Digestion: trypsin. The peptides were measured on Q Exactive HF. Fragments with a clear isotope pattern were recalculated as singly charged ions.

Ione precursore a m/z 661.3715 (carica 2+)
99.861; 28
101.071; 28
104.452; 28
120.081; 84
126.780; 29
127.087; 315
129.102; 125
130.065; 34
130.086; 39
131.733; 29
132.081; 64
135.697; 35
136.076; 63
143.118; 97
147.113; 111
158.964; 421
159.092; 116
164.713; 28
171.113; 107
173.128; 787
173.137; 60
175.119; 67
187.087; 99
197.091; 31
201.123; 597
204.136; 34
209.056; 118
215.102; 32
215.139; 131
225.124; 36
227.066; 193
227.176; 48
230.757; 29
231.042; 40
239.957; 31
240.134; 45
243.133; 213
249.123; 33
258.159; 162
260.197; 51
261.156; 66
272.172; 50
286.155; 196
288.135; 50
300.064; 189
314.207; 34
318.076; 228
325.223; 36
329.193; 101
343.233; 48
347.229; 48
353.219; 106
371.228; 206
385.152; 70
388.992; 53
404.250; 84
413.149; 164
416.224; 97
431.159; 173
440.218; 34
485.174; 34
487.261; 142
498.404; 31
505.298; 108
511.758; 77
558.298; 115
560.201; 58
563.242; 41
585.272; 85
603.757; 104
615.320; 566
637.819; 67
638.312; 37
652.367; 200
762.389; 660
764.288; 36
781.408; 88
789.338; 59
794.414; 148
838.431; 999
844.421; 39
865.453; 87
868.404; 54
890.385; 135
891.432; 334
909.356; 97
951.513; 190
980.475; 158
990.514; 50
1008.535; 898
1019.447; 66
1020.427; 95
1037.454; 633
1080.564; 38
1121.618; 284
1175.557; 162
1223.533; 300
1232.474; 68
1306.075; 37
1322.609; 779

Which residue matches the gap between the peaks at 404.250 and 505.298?
Subtraction gives 101.048, which matches the residue mass of threonine (T) (101.048).

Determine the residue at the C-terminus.
Lysine, i.e. K.

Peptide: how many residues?
13 residues.

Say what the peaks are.
120.081 → F immonium
129.102 → y1-18
130.086 → y1-17
147.113 → y1
173.128 → a2
201.123 → b2
260.197 → y2
314.207 → b3
343.233 → a4
347.229 → y3
353.219 → b4-18
371.228 → b4
404.250 → y4
505.298 → y5
652.367 → y6
781.408 → y7
838.431 → y8
951.513 → y9
1008.535 → y10
1121.618 → y11

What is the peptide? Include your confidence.
SIIGIGEFTGSIK
Certainty: confident, 99%
Competing matches: none

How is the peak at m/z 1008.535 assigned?
The peak at m/z 1008.535 is assigned to y10, which represents the last 10 residues (GIGEFTGSIK), charge 1+.